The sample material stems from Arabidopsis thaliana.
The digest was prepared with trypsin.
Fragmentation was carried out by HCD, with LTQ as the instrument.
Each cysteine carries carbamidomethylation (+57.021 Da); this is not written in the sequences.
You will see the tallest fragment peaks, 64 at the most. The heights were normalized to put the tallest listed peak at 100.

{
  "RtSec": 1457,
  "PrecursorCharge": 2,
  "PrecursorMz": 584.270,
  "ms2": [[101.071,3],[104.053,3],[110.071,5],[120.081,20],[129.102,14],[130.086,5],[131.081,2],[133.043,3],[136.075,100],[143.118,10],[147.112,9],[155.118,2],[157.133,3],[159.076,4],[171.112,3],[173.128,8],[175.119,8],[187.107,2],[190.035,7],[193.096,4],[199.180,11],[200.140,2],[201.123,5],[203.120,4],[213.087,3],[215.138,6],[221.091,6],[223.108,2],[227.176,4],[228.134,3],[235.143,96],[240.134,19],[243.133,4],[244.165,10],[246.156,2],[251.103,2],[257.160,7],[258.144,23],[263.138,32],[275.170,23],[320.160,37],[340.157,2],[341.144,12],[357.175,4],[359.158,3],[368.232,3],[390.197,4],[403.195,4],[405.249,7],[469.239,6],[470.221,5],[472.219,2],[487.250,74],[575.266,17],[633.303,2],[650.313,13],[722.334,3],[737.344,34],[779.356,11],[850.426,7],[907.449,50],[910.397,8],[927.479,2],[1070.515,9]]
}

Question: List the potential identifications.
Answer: ASVMGFPSDEK (prob. 99%)

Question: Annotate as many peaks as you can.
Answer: {"147.112": "y1 +K", "575.266": "y5", "722.334": "y6 +F", "779.356": "y7 +G", "910.397": "y8 +M", "159.076": "b2 +AS", "258.144": "b3 +V", "129.102": "y1-H2O", "130.086": "y1-NH3", "240.134": "b3-H2O", "131.081": "a2", "104.053": "imm M", "120.081": "imm F"}